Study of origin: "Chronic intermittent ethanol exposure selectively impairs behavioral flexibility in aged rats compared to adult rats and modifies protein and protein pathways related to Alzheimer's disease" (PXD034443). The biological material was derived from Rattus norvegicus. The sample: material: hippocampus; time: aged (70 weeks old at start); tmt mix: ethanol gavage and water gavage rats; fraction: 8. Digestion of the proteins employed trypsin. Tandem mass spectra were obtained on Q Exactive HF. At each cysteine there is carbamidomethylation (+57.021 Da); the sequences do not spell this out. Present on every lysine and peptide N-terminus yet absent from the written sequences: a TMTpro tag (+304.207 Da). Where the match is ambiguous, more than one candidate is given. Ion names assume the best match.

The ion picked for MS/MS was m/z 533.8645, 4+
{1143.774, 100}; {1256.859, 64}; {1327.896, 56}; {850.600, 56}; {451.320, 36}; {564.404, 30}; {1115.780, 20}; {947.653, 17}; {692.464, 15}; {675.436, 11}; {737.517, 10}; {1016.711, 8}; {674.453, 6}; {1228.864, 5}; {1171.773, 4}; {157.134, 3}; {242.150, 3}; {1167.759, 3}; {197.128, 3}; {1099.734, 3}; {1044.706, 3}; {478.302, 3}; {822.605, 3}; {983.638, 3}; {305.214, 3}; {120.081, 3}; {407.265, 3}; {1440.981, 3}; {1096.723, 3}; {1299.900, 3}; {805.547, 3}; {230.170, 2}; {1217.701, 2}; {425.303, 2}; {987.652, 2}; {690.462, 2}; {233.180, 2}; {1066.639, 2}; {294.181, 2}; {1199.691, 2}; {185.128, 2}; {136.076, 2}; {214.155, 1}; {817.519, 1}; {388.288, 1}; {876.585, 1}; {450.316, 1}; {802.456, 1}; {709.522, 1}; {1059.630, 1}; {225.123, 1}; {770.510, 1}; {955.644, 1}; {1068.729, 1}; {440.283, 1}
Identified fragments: internal-LA-CO = 157.134, internal-LA = 185.128, internal-PV = 197.128, internal-IQ-CO = 214.155, internal-IQ = 242.150, internal-PPV = 294.181, cleaved tag = 305.214, internal-LPPV = 407.265, y1+ = 451.320, internal-PPVLA = 478.302, y2+ = 564.404, y3-H2O+ = 674.453, y3-NH3+ = 675.436, y3+ = 692.464, a1+ = 709.522, b1+ = 737.517, y4+ = 805.547, a2+ = 822.605, b2+ = 850.600, y5+ = 876.585, b3+ = 947.653, a4+ = 1016.711, b4+ = 1044.706, a5+ = 1115.780, b5+ = 1143.774, a6+ = 1228.864, b6+ = 1256.859, a7+ = 1299.900, b7+ = 1327.896, b8+ = 1440.981
Peptide: KLPPVLAIQLK
Match probability: 0.99
Elemental formula: C83[13C]21H181N17[15N]6O22; Explained intensity: 91%; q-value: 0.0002; Precursor neutral mass: 2131.429 Da